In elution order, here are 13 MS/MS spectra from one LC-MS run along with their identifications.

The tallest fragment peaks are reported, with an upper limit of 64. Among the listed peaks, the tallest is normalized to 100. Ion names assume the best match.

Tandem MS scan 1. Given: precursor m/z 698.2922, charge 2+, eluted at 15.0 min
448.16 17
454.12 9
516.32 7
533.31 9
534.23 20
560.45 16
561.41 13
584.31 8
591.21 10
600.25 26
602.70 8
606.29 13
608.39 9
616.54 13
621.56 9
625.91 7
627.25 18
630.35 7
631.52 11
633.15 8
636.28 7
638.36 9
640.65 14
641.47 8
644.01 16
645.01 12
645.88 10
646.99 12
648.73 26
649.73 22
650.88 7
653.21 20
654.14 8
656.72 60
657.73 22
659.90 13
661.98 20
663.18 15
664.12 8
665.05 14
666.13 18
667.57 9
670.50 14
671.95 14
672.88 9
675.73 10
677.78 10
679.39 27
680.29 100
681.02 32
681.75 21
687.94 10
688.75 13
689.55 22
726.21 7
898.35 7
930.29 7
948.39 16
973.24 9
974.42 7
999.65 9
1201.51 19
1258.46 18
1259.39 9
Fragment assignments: y4 = 448.16, y6 +YD = 726.21, y8 +AT = 898.35, y11 +SDT = 1201.51, y12 +G = 1258.46, b9 = 948.39, b9-H2O = 930.29, prec-H2O²⁺ = 689.55, y12+i = 1259.39
Match: HGSDTATYDSEGR (0.90)
Monoisotopic mass: 1394.5699 Da | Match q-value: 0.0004 | Neutral mass: 1394.570 Da

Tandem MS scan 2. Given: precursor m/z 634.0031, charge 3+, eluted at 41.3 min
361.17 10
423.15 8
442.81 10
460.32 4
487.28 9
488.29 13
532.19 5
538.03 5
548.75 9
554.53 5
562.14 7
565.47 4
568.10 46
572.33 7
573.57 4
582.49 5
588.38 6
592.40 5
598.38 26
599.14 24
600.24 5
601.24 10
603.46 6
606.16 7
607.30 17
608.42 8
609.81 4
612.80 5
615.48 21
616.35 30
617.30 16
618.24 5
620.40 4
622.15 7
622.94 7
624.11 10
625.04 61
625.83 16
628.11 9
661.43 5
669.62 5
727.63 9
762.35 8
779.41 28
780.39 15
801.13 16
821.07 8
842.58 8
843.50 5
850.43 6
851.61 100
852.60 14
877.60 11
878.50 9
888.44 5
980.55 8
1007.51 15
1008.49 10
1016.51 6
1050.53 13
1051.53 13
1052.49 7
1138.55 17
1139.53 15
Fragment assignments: y9²⁺ = 548.75, y12²⁺ +DKN = 727.63, y13²⁺ +F = 801.13, y14²⁺ +T = 851.61, y14³⁺ = 568.10, y15³⁺ +V = 601.24, b9 = 1016.51, b14²⁺ = 821.07, b15²⁺ +L = 877.60, y5-H2O = 615.48, y5-NH3 = 616.35, y14-H2O²⁺ = 842.58, prec-H2O³⁺ = 628.11, y5-NH3+i = 617.30
Match: VVTFDKNPDNHPYLLK (0.99)
Monoisotopic mass: 1898.9890 Da | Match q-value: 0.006 | Neutral mass: 1898.987 Da

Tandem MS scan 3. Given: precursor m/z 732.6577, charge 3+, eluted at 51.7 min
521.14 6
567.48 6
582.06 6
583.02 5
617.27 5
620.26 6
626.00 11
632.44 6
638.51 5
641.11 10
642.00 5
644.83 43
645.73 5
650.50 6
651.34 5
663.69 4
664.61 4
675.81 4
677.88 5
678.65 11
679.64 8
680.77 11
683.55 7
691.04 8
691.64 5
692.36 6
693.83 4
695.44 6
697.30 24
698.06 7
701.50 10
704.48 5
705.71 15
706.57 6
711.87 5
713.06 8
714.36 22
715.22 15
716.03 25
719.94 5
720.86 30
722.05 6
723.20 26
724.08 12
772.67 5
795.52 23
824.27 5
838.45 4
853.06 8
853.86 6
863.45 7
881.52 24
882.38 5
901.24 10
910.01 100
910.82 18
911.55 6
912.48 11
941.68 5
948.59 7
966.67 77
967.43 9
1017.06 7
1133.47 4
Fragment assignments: y4 = 521.14, y5 +V = 620.26, y7 +GW = 863.45, y13²⁺ = 701.50, y16²⁺ +DMG = 853.06, y17²⁺ +G = 881.52, y18²⁺ +G = 910.01, y19²⁺ +I = 966.67, y20²⁺ +T = 1017.06, y20³⁺ = 678.65, b17²⁺ = 838.45, y14-H2O²⁺ = 720.86, y15²⁺ or b8 = 795.52
Match: YTIGGDMGGGEGHTGWVSC(+57.02)VR (0.99)
Monoisotopic mass: 2194.9524 Da | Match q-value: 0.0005 | Neutral mass: 2194.951 Da

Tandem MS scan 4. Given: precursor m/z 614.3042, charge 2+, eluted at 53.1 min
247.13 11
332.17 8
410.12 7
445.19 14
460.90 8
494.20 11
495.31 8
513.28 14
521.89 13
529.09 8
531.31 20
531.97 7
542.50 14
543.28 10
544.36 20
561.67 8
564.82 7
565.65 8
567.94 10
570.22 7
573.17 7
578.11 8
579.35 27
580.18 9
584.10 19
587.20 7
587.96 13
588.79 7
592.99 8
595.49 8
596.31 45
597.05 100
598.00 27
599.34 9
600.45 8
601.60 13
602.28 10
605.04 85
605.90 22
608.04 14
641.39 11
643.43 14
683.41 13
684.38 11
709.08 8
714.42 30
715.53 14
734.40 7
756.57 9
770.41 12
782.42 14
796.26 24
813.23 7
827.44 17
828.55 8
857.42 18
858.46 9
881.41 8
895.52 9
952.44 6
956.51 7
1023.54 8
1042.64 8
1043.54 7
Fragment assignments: y4 = 494.20, y5 +F = 641.39, y6 +E = 770.41, y7 +S = 857.42, y8 +V = 956.51, b6 = 587.20, b7 +F = 734.40, b8 +F = 881.41, b9 +A = 952.44, prec-H2O²⁺ = 605.04, y7+i = 858.46
Match: AAEVSEFFATR (0.99)
Monoisotopic mass: 1226.5932 Da | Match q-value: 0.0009 | Neutral mass: 1226.594 Da

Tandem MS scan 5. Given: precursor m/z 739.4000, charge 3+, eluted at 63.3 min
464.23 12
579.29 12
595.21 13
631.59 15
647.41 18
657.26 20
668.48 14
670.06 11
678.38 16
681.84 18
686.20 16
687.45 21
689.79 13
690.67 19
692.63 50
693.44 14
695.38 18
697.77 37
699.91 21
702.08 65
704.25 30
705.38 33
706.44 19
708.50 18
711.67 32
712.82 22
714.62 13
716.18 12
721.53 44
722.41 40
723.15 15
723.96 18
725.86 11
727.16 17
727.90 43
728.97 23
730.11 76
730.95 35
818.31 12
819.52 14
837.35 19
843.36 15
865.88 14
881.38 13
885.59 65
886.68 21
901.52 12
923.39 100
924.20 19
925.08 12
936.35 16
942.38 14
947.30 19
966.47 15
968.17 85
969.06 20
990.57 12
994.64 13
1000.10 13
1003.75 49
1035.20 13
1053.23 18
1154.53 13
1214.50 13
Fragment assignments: y5 = 595.21, y6 +L = 708.50, y7 +E = 837.35, y8 +E = 966.47, y10 +TS = 1154.53, y12²⁺ +PF = 699.91, y17²⁺ = 968.17, y18²⁺ +A = 1003.75, y19³⁺ +P = 702.08, b7 = 705.38, b13²⁺ = 690.67, b18²⁺ = 1000.10, b7-H2O = 687.45, b7+i = 706.44
Match: LPAPTKPLPFTSEELEFTAK (0.99)
Monoisotopic mass: 2215.1776 Da | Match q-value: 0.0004 | Neutral mass: 2215.178 Da

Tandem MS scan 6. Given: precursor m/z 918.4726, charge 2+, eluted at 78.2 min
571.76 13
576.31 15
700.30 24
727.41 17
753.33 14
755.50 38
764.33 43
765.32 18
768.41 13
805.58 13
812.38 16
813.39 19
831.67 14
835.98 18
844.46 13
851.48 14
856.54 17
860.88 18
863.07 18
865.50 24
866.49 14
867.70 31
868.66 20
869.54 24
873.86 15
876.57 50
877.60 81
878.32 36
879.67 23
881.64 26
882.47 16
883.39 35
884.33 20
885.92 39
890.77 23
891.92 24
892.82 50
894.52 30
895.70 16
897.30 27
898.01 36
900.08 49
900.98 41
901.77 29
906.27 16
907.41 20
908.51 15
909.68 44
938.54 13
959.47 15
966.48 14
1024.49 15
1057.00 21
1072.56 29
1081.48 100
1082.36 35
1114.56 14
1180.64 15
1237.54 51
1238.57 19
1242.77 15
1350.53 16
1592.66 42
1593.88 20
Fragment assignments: y5 = 576.31, y7 +GM = 764.33, y8 +L = 877.60, y9 +F = 1024.49, y10 +G = 1081.48, y11 +V = 1180.64, y12 +G = 1237.54, y13 +L = 1350.53, y17²⁺ = 883.39, b8 = 755.50, b9 +G = 812.38, b10 +F = 959.47, b11 +L = 1072.56, b16 = 1592.66, a8 = 727.41, prec-H2O²⁺ = 909.68, y7+i = 765.32, y10+i = 1082.36, y12+i = 1238.57
Match: AVGEELGVGFLGMGFQPK (0.99)
Monoisotopic mass: 1834.9288 Da | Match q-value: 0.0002 | Neutral mass: 1834.931 Da

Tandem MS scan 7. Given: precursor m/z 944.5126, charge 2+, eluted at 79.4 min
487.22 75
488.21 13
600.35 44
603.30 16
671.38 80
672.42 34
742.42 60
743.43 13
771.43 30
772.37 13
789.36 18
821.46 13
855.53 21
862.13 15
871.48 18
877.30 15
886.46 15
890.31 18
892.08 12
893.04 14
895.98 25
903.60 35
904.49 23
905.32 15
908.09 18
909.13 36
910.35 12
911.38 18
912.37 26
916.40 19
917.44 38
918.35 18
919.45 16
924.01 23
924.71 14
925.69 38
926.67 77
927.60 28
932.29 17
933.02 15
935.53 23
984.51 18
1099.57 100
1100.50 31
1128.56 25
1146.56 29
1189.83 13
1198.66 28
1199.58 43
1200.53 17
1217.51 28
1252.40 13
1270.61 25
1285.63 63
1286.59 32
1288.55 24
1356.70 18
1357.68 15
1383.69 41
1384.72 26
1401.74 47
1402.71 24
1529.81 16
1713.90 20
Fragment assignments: y4 = 487.22, y5 +I = 600.35, y6 +A = 671.38, y7 +A = 742.42, y8 +L = 855.53, y9 +E = 984.51, y10 +D = 1099.57, y11 +V = 1198.66, y12 +S = 1285.63, y13 +A = 1356.70, b6 = 603.30, b8 +SV = 789.36, b11 +DEL = 1146.56, b12 +A = 1217.51, b13 +A = 1288.55, b14 +I = 1401.74, b15 +Q = 1529.81, b17 +AL = 1713.90, b8-H2O = 771.43, b9-H2O = 886.46, b11-H2O = 1128.56, b12-H2O = 1199.58, b13-H2O = 1270.61, b14-H2O = 1383.69, prec-H2O²⁺ = 935.53, y4+i = 488.21, y6+i = 672.42, y7+i = 743.43, b8-H2O+i = 772.37, y10+i = 1100.50, b12-H2O+i = 1200.53, y12+i = 1286.59, y13+i = 1357.68, b14-H2O+i = 1384.72, b14+i = 1402.71
Match: GTLM(+15.99)LASVDELAAIQALR (0.99)
Monoisotopic mass: 1887.0135 Da | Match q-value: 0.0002 | Neutral mass: 1887.011 Da

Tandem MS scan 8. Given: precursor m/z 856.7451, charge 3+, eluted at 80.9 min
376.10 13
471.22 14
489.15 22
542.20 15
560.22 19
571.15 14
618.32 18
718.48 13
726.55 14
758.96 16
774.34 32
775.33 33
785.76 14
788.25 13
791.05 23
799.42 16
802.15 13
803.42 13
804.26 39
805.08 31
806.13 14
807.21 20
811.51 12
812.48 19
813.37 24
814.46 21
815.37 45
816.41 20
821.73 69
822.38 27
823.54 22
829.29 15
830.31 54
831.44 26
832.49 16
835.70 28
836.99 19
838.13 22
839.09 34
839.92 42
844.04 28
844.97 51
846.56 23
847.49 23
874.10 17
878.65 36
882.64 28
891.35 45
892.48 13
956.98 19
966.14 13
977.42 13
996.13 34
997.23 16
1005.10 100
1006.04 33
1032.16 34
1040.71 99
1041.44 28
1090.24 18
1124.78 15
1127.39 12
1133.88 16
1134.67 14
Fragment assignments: y3 +NSR = 376.10, y5 +EL = 618.32, y7 +GE = 804.26, y8 +S = 891.35, y14²⁺ = 821.73, y15²⁺ +L = 878.65, y18²⁺ +PGV = 1005.10, y20²⁺ +VA = 1090.24, y21²⁺ +S = 1133.88, b7 = 560.22, b10 +PGV = 813.37, b7-H2O = 542.20, b17-H2O²⁺ = 830.31, b6-H2O or y4-H2O = 471.22, y4 or b6 = 489.15, y19²⁺ or b21²⁺ = 1040.71, y8+i = 892.48
Match: SGASSVAPGVLC(+57.02)ILDSYSGEELNSR (0.90)
Monoisotopic mass: 2567.2173 Da | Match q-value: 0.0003 | Neutral mass: 2567.213 Da

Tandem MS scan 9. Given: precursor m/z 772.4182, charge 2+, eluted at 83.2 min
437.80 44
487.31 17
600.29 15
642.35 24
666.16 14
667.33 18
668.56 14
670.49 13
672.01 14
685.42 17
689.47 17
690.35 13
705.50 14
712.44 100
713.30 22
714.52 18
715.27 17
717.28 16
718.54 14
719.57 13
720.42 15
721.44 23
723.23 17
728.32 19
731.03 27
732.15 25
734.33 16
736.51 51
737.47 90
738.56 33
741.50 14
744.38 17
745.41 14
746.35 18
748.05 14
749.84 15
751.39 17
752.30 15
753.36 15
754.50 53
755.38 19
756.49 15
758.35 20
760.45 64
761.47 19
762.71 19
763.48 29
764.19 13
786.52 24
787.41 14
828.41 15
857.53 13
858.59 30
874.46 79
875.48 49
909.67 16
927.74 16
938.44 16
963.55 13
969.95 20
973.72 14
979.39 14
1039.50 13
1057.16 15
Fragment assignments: y4 = 487.31, y5 +L = 600.29, y7 +SV = 786.52, y8 +A = 857.53, b7 = 758.35, b8-NH3 = 828.41, b10-H2O = 1039.50, prec-H2O²⁺ = 763.48, y7+i = 787.41
Match: SNQDELASVLNLLK (0.90)
Monoisotopic mass: 1542.8253 Da | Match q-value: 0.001 | Neutral mass: 1542.822 Da

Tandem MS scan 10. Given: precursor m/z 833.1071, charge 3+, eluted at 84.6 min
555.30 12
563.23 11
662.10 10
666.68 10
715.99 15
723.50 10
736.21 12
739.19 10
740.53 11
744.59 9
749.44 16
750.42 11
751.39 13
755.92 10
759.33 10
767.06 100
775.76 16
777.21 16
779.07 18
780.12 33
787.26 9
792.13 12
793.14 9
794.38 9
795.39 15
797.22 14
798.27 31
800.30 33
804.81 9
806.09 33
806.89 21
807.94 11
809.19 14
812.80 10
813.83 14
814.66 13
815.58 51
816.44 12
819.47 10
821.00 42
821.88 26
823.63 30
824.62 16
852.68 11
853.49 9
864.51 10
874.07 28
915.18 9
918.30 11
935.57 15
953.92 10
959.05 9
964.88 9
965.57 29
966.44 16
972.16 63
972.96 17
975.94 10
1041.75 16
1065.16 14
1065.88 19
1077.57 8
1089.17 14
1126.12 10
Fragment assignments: y4 = 563.23, y6 +SV = 749.44, y7 +W = 935.57, y13²⁺ = 767.06, y14²⁺ +L = 823.63, y15²⁺ +T = 874.07, y17²⁺ +PV = 972.16, b6 = 555.30, b8 +PV = 751.39, b10 +TL = 965.57, b10+i = 966.44
Match: VAPSSLPVTLPGDQEAWSVQLFR (0.90)
Monoisotopic mass: 2496.3013 Da | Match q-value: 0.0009 | Neutral mass: 2496.299 Da

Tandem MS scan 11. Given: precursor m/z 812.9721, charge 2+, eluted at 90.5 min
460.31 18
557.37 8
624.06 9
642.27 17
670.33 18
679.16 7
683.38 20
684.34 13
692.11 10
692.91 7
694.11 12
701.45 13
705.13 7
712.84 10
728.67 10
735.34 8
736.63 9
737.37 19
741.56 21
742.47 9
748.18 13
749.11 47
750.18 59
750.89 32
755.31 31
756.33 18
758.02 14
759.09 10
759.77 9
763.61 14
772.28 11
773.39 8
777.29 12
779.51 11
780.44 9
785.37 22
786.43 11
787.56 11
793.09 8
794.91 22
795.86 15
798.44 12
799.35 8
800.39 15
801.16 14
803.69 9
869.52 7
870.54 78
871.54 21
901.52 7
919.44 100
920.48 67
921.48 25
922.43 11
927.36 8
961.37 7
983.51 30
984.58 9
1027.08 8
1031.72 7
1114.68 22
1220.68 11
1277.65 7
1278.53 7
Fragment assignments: y8 = 870.54, y9 +I = 983.51, y10 +M = 1114.68, y11 +Y = 1277.65, y13²⁺ +TF = 763.61, b5 = 642.27, b6 +I = 755.31, b6-H2O = 737.37, b6+i = 756.33, y8+i = 871.54, y9+i = 984.58, y11+i = 1278.53
Match: VTFYMIPTLLLVSK (0.99)
Monoisotopic mass: 1623.9310 Da | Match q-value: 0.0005 | Neutral mass: 1623.930 Da

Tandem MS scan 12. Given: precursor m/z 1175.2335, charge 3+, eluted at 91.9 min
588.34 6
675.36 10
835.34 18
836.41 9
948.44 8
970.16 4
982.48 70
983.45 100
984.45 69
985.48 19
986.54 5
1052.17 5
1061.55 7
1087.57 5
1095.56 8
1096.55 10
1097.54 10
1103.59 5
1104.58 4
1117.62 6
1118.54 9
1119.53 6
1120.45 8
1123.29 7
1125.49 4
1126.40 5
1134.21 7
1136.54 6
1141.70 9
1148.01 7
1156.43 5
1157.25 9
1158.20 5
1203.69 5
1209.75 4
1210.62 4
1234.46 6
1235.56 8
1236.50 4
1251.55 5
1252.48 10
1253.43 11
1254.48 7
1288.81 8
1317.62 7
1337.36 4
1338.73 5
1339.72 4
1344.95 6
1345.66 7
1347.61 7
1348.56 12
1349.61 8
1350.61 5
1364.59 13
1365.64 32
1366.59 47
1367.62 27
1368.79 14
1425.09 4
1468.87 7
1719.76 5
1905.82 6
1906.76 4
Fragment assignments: y5 = 588.34, y6 +S = 675.36, y7 +C(+57.02) = 835.34, y8 +L = 948.44, y9 +L = 1061.55, y10 +G = 1118.54, b10 = 1117.62, b12 +SI = 1317.62, b15 +C(+57.02)EL = 1719.76, b17 +SV = 1905.82, b23²⁺ = 1203.69, b25²⁺ +GL = 1288.81, b28²⁺ +LC(+57.02)S = 1468.87, y7+i = 836.41, y10+i = 1119.53, b17+i = 1906.76
Match: FVPSVEGQLC(+57.02)SIC(+57.02)ELSVVGADASGLLC(+57.02)SPTQSR (0.90)
Monoisotopic mass: 3522.6793 Da | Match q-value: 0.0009 | Neutral mass: 3522.679 Da

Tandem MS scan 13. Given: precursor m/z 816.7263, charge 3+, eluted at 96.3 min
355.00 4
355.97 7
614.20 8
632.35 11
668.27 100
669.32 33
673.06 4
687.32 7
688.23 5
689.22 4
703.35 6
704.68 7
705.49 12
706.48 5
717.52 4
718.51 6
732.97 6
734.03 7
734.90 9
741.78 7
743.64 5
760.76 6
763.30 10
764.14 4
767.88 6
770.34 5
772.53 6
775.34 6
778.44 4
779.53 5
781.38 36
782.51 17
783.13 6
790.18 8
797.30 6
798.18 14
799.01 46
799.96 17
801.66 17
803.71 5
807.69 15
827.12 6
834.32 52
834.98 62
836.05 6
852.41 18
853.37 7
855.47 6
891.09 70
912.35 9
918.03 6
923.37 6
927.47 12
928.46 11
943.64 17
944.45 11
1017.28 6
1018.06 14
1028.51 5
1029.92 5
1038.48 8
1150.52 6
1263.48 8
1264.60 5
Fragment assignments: y6 = 668.27, y7 +I = 781.38, y8 +A = 852.41, y9 +A = 923.37, y10 +D = 1038.48, y16²⁺ = 918.03, b6 = 614.20, b10 = 1150.52, b11 +I = 1263.48, b11²⁺ = 632.35, b14²⁺ +FDA = 799.01, b15²⁺ +A = 834.32, b16²⁺ +I = 891.09, b13²⁺ or y7-H2O = 763.30, y6+i = 669.32, y7+i = 782.51, y8+i = 853.37, b11+i = 1264.60
Match: AGTVWVNC(+57.02)FDIFDAAIPFGGYK (0.90)
Monoisotopic mass: 2447.1620 Da | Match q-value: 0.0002 | Neutral mass: 2447.157 Da

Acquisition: Only two runs are present: one labelled as a control and one labelled 'PDSSalt', probably a salt treatment or a different sample type. Peptides were generated by digestion with trypsin. Fragmentation method: CID. The fragment scans are low resolution (about ±0.5 m/z).